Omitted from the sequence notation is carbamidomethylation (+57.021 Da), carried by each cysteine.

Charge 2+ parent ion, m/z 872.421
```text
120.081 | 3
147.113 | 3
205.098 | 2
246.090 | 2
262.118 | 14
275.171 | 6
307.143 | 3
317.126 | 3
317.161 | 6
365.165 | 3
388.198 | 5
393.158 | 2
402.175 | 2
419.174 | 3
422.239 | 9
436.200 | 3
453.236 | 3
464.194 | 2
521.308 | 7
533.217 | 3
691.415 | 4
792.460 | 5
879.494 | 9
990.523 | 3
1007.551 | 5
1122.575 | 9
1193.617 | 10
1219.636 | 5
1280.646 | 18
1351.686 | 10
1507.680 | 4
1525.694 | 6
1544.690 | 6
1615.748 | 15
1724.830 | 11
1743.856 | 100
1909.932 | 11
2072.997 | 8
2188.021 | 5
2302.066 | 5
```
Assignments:
y13+ 1280.65
b3+ 262.12
y12+ 1193.62
y14+ 1351.69
y11+ 1122.58
y4+ 422.24
y9+ 879.49
y5+ 521.31
y3+ 275.17
y10+ 1007.55
y8+ 792.46
y7+ 691.42
internal GGMA 317.13
y1+ 147.11
y10-NH3+ 990.52
immonium F 120.08
a4+ 365.17
a5+ 436.20
b6-H2O+ 533.22
b4+ 393.16
internal GGM 246.09
b5+ 464.19
b2+ 205.10
Interpretation: FGGMASADQSTGIVFGAK
Posterior probability: 99%
Alternative assignments: none close
Mods: none | Molecular formula: C76H118N20O25S | Theoretical neutral mass: 1742.8298 Da | Intensity explained: 40% | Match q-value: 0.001 | Stretches of unproven order: F1-G2, G12-I13, G16-A17

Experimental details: organism=Arabidopsis thaliana. Protein cleavage by trypsin. Data were collected on Q Exactive HF. These are deconvoluted peaks, so an ion of higher charge, the precursor included, can appear at its 1+ m/z.